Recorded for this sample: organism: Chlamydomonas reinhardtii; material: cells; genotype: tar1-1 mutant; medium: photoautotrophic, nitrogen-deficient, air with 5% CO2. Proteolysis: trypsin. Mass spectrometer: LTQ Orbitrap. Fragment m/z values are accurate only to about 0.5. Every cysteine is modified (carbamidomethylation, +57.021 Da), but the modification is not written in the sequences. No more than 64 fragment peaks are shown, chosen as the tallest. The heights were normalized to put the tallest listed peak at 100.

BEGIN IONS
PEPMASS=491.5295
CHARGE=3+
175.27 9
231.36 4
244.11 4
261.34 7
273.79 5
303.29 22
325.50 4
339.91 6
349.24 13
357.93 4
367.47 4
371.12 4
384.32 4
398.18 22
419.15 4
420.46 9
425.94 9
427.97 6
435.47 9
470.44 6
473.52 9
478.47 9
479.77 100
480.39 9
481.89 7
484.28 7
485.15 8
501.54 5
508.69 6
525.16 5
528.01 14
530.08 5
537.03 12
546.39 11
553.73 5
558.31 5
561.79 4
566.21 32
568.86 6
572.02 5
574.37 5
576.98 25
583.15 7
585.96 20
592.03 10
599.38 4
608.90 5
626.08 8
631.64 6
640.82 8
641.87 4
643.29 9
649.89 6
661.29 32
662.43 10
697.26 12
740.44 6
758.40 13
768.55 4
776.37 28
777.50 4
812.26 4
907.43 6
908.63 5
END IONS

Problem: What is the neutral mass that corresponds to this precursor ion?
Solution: 1471.567 Da, found by subtracting 1.00728 from the m/z and multiplying the difference by 3.

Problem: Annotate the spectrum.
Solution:
175.27: y1 +R
303.29: y2 +Q
546.39: y4 +GW
661.29: y5 +D
776.37: y6 +D
907.43: y7 +M
566.21: b5
697.26: b6 +M
349.24: b6++
812.26: b7 +D
585.96: b10++ +DGW
643.29: y5-H2O
758.40: y6-H2O
599.38: b6-H3PO4
357.93: b7-H3PO4++
537.03: b10-H3PO4++
576.98: b10-H2O++
640.82: b11-H2O++
662.43: y5 isotope
777.50: y6 isotope

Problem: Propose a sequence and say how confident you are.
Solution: RGS[+79.9663]ANMDDGWQR
Match confidence: 99%
Alternatives: -